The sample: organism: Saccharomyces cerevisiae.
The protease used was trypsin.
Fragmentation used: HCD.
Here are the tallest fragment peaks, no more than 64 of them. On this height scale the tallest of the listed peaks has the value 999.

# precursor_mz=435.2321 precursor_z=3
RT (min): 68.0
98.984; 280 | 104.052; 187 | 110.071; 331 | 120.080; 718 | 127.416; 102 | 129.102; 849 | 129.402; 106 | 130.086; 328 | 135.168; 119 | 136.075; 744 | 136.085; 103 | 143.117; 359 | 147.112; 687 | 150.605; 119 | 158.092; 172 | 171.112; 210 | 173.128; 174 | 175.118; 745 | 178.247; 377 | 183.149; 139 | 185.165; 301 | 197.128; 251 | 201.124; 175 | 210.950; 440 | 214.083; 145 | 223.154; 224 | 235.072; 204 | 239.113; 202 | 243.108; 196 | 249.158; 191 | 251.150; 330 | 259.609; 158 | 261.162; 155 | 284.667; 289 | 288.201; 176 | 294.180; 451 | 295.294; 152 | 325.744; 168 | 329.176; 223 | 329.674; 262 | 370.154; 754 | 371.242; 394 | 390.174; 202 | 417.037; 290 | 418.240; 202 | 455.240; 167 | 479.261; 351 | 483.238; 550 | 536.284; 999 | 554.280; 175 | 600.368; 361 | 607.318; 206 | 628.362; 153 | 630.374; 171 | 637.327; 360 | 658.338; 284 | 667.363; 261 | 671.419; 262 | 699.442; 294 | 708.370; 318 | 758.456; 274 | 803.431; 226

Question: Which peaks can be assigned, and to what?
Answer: y6 (536.28), y1-H2O (129.10), b3 (370.15), imm(F) (120.08), y1 (147.11), b4 (483.24), y2 (294.18), y7 (637.33), y5 (479.26), imm(H) (110.07), y1-NH3 (130.09), y8 (708.37), b6 (667.36), y9-H2O (803.43), internal-GGGA (243.11), imm(M) (104.05), a4 (455.24)

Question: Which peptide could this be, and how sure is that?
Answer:
- MTHIIATGGGAFK (very high)

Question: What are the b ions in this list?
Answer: b3, b4 and b6.